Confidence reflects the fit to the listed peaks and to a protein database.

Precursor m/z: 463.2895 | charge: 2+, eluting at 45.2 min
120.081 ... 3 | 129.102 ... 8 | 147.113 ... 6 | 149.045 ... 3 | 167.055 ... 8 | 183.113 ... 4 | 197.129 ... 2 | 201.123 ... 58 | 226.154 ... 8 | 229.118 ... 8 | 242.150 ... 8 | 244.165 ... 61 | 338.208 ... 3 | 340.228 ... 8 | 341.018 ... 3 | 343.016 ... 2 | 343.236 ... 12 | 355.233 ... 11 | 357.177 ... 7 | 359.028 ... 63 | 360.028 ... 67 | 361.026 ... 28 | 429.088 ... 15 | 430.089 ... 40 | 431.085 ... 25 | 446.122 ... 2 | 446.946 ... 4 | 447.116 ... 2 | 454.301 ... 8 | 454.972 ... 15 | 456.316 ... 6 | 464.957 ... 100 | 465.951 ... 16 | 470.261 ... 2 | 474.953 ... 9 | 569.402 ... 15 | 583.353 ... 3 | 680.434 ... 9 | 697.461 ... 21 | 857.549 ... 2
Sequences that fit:
1. N(+0.98)LQLLVPK [almost certain]
PTMs: deamidation on N1 | Elemental formula: C43H76N10O12 | Theoretical neutral mass: 924.5644 Da | Explained intensity: 36% | Species: Homo sapiens | Neutral mass: 924.564 Da | Residues the ladder does not order: N1-L2
Assigned peaks: 147.113: y1, 244.165: y2, 343.236: y3, 456.316: y4, 569.402: y5, 697.461: y6, 229.118: b2, 357.177: b3, 470.261: b4, 129.102: y1-H2O, 226.154: y2-H2O, 680.434: y6-NH3, 201.123: a2, 355.233: internal-LQL, 454.301: internal-QLLV

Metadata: In terms of species, the sample is from Homo sapiens. Cleaved with trypsin. The peptide ions were fragmented by HCD.